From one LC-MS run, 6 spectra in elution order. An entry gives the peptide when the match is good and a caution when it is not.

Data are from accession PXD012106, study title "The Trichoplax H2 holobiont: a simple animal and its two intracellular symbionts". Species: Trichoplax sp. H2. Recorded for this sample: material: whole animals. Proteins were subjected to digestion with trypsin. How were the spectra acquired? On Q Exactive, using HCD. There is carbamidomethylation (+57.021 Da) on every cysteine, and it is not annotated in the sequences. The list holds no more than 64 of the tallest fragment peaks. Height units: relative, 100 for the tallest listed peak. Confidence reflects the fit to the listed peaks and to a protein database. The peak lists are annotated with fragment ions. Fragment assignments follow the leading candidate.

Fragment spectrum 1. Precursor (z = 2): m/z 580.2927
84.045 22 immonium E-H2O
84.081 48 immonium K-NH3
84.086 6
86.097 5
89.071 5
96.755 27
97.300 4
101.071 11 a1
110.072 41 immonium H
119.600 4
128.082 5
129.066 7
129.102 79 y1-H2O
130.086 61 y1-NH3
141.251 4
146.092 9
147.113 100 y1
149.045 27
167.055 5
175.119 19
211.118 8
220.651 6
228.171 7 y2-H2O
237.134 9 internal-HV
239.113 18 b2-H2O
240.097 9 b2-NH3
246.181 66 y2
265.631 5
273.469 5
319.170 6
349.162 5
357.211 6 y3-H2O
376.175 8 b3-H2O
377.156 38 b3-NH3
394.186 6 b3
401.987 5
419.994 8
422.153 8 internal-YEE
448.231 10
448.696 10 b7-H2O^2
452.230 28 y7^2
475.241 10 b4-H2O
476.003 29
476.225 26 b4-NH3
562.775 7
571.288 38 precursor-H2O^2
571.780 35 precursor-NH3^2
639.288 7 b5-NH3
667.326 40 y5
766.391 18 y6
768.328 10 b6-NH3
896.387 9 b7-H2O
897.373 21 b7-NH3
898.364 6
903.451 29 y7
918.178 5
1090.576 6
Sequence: QQHVYEEVK (prob. 0.90)
Formula: C51H78N14O17
Residues the ladder does not order: Y5-E7

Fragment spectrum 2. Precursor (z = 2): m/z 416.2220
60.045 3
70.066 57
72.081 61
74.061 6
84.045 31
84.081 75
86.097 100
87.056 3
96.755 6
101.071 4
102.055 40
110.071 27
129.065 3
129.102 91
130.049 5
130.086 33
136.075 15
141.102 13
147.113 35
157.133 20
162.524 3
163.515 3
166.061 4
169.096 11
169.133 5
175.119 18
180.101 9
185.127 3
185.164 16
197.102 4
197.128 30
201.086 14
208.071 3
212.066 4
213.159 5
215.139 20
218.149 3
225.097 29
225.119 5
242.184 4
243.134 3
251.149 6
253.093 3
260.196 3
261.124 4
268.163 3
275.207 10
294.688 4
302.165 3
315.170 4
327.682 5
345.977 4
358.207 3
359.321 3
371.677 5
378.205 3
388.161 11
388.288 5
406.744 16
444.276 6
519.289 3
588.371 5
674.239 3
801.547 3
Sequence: unassigned

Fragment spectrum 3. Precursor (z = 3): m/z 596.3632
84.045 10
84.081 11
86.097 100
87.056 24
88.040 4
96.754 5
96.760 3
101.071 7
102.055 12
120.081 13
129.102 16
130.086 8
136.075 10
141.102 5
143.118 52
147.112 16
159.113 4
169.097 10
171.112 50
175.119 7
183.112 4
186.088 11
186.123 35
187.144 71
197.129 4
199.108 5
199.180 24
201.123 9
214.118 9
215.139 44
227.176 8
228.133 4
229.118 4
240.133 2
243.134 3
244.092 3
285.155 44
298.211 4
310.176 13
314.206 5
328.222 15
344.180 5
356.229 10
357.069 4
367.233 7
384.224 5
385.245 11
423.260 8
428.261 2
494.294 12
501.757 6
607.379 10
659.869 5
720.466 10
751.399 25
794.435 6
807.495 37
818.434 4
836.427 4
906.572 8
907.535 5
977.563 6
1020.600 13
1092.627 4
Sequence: no confident match
Part of the spectrum fits: VANVSLLALYK, 2+, precursor 595.86. Ions: 147.112 = y1, 171.112 = b2, 285.155 = b3, 310.176 = y2, 384.224 = b4, 423.260 = y3, 494.294 = y4, 607.379 = y5, 720.466 = y6, 807.495 = y7, 906.572 = y8

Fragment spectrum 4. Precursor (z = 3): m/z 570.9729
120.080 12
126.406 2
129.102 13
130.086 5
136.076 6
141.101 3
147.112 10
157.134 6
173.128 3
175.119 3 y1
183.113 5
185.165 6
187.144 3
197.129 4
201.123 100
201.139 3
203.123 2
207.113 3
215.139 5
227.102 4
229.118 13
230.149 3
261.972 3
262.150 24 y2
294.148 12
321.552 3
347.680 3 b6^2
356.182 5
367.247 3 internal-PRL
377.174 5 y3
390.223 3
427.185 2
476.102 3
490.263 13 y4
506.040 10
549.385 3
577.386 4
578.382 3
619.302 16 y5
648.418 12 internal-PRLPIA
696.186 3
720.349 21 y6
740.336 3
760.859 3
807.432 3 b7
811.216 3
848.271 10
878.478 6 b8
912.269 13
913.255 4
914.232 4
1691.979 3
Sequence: DDPRLPIALTELDSR (prob. 0.99)
Formula: C73H123N21O26
Residues the ladder does not order: D1-P6

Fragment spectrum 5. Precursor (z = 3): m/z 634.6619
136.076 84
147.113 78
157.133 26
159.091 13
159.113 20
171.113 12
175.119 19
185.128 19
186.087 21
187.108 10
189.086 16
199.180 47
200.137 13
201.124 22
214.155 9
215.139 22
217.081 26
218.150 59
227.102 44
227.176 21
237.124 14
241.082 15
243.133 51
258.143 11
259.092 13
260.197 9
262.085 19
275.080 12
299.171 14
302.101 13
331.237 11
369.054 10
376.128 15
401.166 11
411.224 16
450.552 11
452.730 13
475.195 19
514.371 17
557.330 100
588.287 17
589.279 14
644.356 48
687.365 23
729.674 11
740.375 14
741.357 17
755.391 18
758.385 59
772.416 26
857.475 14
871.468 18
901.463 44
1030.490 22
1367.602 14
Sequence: unassigned

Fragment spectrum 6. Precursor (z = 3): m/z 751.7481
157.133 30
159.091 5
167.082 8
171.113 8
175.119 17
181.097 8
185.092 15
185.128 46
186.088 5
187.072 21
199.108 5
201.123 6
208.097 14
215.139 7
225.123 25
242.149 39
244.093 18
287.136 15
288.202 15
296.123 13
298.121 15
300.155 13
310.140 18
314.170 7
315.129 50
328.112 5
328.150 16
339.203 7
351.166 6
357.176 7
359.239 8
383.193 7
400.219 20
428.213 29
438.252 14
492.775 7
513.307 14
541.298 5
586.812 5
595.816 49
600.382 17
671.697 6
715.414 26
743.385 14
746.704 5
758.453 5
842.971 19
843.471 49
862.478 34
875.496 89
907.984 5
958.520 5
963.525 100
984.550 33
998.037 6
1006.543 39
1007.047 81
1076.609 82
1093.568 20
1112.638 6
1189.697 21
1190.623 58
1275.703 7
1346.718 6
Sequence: unassigned